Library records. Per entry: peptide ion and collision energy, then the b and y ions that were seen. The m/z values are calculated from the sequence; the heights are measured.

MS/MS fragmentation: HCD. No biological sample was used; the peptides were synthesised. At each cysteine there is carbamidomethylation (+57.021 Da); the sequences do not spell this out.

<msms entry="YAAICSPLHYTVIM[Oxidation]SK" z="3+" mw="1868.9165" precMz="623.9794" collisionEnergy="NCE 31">
<mz_values>147.113 234.145 235.108 306.145 381.180 419.229 494.264 497.755 554.297 593.333 602.823 646.339 726.355 782.897 818.415 853.934 857.444 994.503 1013.487 1107.587 1204.639 1291.672 1451.702</mz_values>
<intensity_values>0.05 0.19 1.00 0.45 0.18 0.02 0.13 0.13 0.03 0.06 0.27 0.22 0.65 0.23 0.51 0.22 0.19 0.13 0.01 0.02 0.14 0.06 0.03</intensity_values>
<annotation>"y1" "y2" "b2" "b3" "y3" "b4" "y4" "y8(2+)" "y9(2+)" "y5" "y10(2+)" "y11(2+)" "y12(2+)" "y13(2+)" "y14(2+)" "y15(2+)" "y7" "y8" "b9" "y9" "y10" "y11" "y12"</annotation>
</msms>

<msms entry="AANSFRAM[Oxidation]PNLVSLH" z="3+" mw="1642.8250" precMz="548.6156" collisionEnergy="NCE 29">
<mz_values>143.081 156.077 228.134 257.124 269.161 324.167 344.156 356.193 359.685 390.224 433.203 455.261 463.742 538.751 568.345 577.311 595.293 647.326 650.845 682.388 694.361 718.363 751.383 779.441 786.901 865.398 997.514 1076.494 1189.578</mz_values>
<intensity_values>0.54 1.00 0.01 0.09 0.17 0.01 0.05 0.37 0.02 0.28 0.06 0.27 0.01 0.03 0.14 0.09 0.03 0.03 0.28 0.05 0.46 0.04 0.82 0.25 0.12 0.14 0.01 0.02 0.01</intensity_values>
<annotation>"b2" "y1" "y4(2+)" "b3" "y2" "b6(2+)" "b4" "y3" "b7(2+)" "y7(2+)" "b8(2+)" "y4" "y8(2+)" "b10(2+)" "y5" "y10(2+)" "b11(2+)" "b6" "y11(2+)" "y6" "y12(2+)" "b7" "y13(2+)" "y7" "y14(2+)" "b8" "y9" "b10" "b11"</annotation>
</msms>

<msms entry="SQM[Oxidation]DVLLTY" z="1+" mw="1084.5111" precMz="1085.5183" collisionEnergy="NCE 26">
<mz_values>216.098 283.129 363.133 396.213 478.160 509.297 577.229 690.313 803.397 870.428 904.444</mz_values>
<intensity_values>0.10 0.04 0.12 0.01 0.51 0.02 0.98 1.00 0.65 0.02 0.36</intensity_values>
<annotation>"b2" "y2" "b3" "y3" "b4" "y4" "b5" "b6" "b7" "y7" "b8"</annotation>
</msms>

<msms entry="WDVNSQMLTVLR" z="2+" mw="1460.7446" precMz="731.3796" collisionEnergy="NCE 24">
<mz_values>175.119 288.203 302.114 387.271 401.182 488.319 515.225 531.292 580.826 601.403 602.257 638.340 730.315 732.444 860.502 947.534 974.440 1061.577 1075.488 1160.646 1174.556 1275.673 1287.640</mz_values>
<intensity_values>0.17 0.34 0.87 0.24 0.36 0.47 0.17 0.03 0.22 0.41 0.11 0.01 0.08 0.54 0.43 0.63 0.05 1.00 0.01 0.48 0.02 0.20 0.02</intensity_values>
<annotation>"y1" "y2" "b2" "y3" "b3" "y4" "b4" "y9(2+)" "y10(2+)" "y5" "b5" "y11(2+)" "b6" "y6" "y7" "y8" "b8" "y9" "b9" "y10" "b10" "y11" "b11"</annotation>
</msms>

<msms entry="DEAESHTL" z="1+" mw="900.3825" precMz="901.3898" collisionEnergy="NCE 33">
<mz_values>245.077 316.114 370.208 445.157 457.241 532.189 586.283 657.320 669.247 770.295</mz_values>
<intensity_values>0.34 0.33 1.00 0.17 0.57 0.22 0.15 0.22 0.93 0.88</intensity_values>
<annotation>"b2" "b3" "y3" "b4" "y4" "b5" "y5" "y6" "b6" "b7"</annotation>
</msms>

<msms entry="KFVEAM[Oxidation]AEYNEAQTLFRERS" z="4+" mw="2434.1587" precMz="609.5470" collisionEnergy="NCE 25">
<mz_values>106.050 347.685 361.681 375.239 397.199 450.897 454.751 461.721 504.282 505.251 518.780 543.252 554.299 571.945 575.319 618.820 644.635 664.795 675.842 722.354 757.373 793.391 821.895 857.413 922.434 1085.497 1199.540</mz_values>
<intensity_values>0.03 0.02 0.26 0.04 0.09 0.02 0.02 0.09 0.07 0.13 0.09 0.02 0.32 0.02 0.30 0.37 0.02 0.03 0.78 0.18 1.00 0.18 0.25 0.30 0.18 0.04 0.02</intensity_values>
<annotation>"y1" "y5(2+)" "b6(2+)" "b3" "b7(2+)" "y11(3+)" "y7(2+)" "b8(2+)" "b4" "y12(3+)" "y8(2+)" "b9(2+)" "y9(2+)" "y14(3+)" "b5" "y10(2+)" "y16(3+)" "b11(2+)" "y11(2+)" "b6" "y12(2+)" "b7" "y13(2+)" "y14(2+)" "b8" "b9" "b10"</annotation>
</msms>

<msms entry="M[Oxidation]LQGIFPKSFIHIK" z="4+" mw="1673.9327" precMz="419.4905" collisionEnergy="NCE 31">
<mz_values>147.113 199.132 255.674 260.197 261.127 323.868 372.724 372.890 389.185 397.256 436.771 446.207 485.298 510.340 558.832 643.885 657.408 744.440 872.535 969.588</mz_values>
<intensity_values>0.53 0.11 0.03 0.34 0.13 0.35 0.13 0.18 0.09 0.48 0.22 0.15 1.00 0.21 0.52 0.21 0.14 0.90 0.26 0.14</intensity_values>
<annotation>"y1" "y3(2+)" "y4(2+)" "y2" "b2" "y8(3+)" "y6(2+)" "y9(3+)" "b3" "y3" "y7(2+)" "b4" "y8(2+)" "y4" "y9(2+)" "y11(2+)" "y5" "y6" "y7" "y8"</annotation>
</msms>

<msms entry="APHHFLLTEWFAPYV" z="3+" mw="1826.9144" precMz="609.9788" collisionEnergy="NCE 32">
<mz_values>118.086 169.097 281.150 306.156 352.187 378.202 443.215 523.775 590.283 616.814 690.348 703.367 725.867 816.452 1046.542 1232.621</mz_values>
<intensity_values>0.58 0.13 0.59 0.20 0.15 1.00 0.29 0.45 0.21 0.75 0.44 0.16 0.18 0.33 0.72 0.25</intensity_values>
<annotation>"y1" "b2" "y2" "b3" "b6(2+)" "y3" "b4" "b9(2+)" "b5" "b10(2+)" "b11(2+)" "b6" "b12(2+)" "b7" "b9" "b10"</annotation>
</msms>